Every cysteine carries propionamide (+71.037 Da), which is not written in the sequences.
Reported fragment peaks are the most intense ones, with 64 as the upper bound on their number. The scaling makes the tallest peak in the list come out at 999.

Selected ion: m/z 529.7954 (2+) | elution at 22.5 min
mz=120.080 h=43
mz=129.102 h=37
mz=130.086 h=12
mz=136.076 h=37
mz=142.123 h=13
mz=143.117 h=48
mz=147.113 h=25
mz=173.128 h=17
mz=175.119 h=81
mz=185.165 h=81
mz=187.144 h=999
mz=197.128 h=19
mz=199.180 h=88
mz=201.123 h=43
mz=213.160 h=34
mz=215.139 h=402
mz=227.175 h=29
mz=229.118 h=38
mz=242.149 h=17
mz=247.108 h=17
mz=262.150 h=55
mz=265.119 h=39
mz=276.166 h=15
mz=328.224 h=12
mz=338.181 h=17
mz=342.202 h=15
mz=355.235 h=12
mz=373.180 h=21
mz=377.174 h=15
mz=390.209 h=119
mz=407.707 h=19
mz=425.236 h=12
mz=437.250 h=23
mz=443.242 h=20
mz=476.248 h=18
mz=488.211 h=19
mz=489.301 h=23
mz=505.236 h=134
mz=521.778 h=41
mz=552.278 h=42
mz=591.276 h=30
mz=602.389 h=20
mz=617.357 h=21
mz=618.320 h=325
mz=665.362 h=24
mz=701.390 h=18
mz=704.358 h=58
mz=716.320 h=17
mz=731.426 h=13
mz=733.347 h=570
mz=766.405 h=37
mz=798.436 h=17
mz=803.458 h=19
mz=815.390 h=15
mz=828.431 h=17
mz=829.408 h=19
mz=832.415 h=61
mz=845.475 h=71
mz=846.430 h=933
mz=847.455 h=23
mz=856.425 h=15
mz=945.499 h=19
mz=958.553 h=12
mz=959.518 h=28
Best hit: ILQLDVDSR 90%
PTMs: none; Elemental formula: C45H79N13O16; Calculated monoisotopic mass: 1057.5768 Da; Error: -0.5 ppm; Share of listed intensity explained: 10%; Protein match: Integrin alpha-7 (Itga7, Q61738); Location: 945-953; Precursor neutral mass: 1057.576 Da; Termini: one end was not made by the enzyme
Ion assignments:
- y_1, 175.119
- y_2, 262.150
- y_3, 377.174
- y_4, 476.248
- y_5, 591.276
- y_6, 704.358
- y_7, 832.415
- y_8, 945.499
- b_2, 227.175
- b_3, 355.235
- y_7-NH3, 815.390
- y_7-H2O^2, 407.707
- a_2, 199.180

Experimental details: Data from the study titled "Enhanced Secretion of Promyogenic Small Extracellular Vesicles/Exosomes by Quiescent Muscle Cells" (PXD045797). The biological source of the sample is Mus musculus. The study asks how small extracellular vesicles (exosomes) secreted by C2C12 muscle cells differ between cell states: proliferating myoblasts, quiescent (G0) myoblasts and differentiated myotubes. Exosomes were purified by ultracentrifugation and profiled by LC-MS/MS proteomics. Exosome pellets from ultracentrifugation, lysed, 50 µg run on SDS-PAGE, lanes cut into 10 slices, reduced, alkylated, in-gel trypsin digest, C18 tip desalting; nanoLC on PepMap C18 25 cm column, 60 min gradient, Orbitrap Exploris 240. The sample: strain: C2C12A2 myoblast subclone; material: small extracellular vesicles (exosomes) from culture supernatant; extract: ultracentrifugation exosome pellet, SDS-PAGE in-gel trypsin digest. Proteins were proteolysed with trypsin. Spectra from Orbitrap Exploris 240, fragmentation method HCD.